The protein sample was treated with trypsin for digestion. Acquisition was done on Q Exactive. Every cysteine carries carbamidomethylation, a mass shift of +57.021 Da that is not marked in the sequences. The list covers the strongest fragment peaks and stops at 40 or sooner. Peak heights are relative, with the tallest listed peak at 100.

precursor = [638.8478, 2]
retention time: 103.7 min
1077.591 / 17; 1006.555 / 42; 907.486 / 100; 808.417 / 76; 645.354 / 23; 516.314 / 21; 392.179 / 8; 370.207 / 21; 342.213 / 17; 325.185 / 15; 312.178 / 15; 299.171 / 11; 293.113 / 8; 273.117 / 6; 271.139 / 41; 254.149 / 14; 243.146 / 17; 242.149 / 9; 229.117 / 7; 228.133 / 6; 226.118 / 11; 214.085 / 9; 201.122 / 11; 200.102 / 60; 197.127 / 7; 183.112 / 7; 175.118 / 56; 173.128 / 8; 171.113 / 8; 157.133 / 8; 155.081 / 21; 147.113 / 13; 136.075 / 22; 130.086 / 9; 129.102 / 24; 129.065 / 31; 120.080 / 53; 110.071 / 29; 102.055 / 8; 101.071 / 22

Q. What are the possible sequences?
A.
- GAAAVVYEIIDR [99%]

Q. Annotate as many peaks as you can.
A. 101.071 -> a2, 102.055 -> imm. E, 129.065 -> b2, 136.075 -> imm. Y, 171.113 -> int(AV), 175.118 -> y1, 200.102 -> b3, 201.122 -> int(ID-28), 229.117 -> int(ID), 242.149 -> int(AAV), 243.146 -> a4, 271.139 -> b4, 273.117 -> y2-17, 293.113 -> int(YE), 342.213 -> a5, 370.207 -> b5, 392.179 -> int(VYE), 516.314 -> y4, 645.354 -> y5, 808.417 -> y6, 907.486 -> y7, 1006.555 -> y8, 1077.591 -> y9

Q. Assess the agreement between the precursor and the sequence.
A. The calculated value is m/z 638.8484, and the resulting error is -1.0 ppm.

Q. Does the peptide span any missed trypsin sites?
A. No site was missed.